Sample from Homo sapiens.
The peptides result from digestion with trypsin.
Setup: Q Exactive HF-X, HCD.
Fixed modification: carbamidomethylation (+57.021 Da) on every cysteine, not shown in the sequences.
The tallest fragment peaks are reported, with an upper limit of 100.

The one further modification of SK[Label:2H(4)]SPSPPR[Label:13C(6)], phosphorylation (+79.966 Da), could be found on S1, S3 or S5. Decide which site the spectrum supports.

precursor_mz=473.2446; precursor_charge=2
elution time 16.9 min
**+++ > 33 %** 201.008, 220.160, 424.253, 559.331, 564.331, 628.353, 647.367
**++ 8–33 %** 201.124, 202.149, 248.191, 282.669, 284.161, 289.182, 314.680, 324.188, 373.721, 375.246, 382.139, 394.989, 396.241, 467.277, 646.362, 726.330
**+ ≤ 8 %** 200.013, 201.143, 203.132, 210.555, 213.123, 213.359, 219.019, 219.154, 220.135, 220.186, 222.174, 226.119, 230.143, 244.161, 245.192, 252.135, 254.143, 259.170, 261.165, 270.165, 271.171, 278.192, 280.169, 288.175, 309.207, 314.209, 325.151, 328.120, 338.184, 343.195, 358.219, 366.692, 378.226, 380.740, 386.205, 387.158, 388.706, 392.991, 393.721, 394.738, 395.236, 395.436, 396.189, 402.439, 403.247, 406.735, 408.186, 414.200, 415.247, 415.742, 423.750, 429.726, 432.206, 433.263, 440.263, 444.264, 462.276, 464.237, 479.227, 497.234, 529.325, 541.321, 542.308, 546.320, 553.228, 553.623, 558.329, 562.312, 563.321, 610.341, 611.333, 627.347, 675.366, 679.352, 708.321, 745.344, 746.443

S3 is the modified position, so the peptide reads SK[Label:2H(4)]S[Phospho]PSPPR[Label:13C(6)]. Compatible with b(2) at 220.160, y(7)^2 at 429.726 and y(6) at 726.330: S3. Not compatible: S1. Fits S3, not S5: b(3) at 387.158, y(4) at 462.276 and y(5) at 559.331.

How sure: 99%
Peak labels: b(2)-H2O = 202.149, b(2)-NH3 = 203.132, b(2) = 220.160, y(2)-NH3 = 261.165, y(2) = 278.192, y(5)^2 = 280.169, b(3)-H3PO4 = 289.182, y(6)-H3PO4^2 = 314.680, y(3)-NH3 = 358.219, y(3) = 375.246, y(7)-H3PO4^2 = 380.740, b(3) = 387.158, precursor-H3PO4^2 = 424.253, y(7)^2 = 429.726, y(4)-H2O = 444.264, y(4) = 462.276, precursor-H2O^2 = 464.237, y(5)-H2O = 541.321, y(5)-NH3 = 542.308, b(5)-H2O = 553.228, y(5) = 559.331, y(6)-H3PO4 = 628.353, y(6)-H2O = 708.321, y(6) = 726.330